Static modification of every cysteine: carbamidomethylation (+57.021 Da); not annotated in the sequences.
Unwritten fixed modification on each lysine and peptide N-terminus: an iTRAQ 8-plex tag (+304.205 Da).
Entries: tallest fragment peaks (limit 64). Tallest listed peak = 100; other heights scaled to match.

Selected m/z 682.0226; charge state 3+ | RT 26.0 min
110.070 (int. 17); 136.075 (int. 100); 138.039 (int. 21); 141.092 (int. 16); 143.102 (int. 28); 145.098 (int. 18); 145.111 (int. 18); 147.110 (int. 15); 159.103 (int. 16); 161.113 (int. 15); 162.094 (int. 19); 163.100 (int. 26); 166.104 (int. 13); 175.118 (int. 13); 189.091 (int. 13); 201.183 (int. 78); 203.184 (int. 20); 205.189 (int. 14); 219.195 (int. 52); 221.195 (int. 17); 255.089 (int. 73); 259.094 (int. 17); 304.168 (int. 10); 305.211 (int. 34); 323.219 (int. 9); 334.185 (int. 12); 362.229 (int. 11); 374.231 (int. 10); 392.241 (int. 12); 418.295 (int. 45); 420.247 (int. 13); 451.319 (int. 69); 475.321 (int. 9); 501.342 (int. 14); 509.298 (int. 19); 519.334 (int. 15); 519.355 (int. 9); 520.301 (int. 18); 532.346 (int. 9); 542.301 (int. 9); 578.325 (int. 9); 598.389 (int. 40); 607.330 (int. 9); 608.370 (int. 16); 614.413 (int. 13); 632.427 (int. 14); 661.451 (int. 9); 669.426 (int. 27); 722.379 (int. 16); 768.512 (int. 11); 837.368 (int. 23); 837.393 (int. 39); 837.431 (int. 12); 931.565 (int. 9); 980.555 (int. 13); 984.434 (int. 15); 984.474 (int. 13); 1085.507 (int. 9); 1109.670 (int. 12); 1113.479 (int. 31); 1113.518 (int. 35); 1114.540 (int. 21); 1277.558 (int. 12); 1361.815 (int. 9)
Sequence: SQSDN[Deamidated]FEYVAFK
ID confidence: secure
Modified residues: deamidation on N5; Error: +2.4 ppm; Explained intensity: 30%; Bond coverage: 9 of 11; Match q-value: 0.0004; Measured neutral mass: 2043.046 Da; Order not fixed by the main ion series: D4-N5, Y8-V9
Identified fragments:
mz,ion
136.075,Y immonium
305.211,tag ion
392.241,b1+
451.319,y1+
520.301,b2+
598.389,y2+
607.330,b3+
669.426,y3+
837.393,b5+
931.565,y5+
984.474,b6+
1085.507,a7+
1113.518,b7+

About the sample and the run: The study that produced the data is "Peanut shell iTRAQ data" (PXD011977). The sample is from Arachis hypogaea. Experimental condition: run type: fraction series; material: shell; extract: high-pH reversed-phase peptide fraction; itraq channels: mixed treatment conditions. Cleavage enzyme: trypsin. The instrument used was TripleTOF 5600.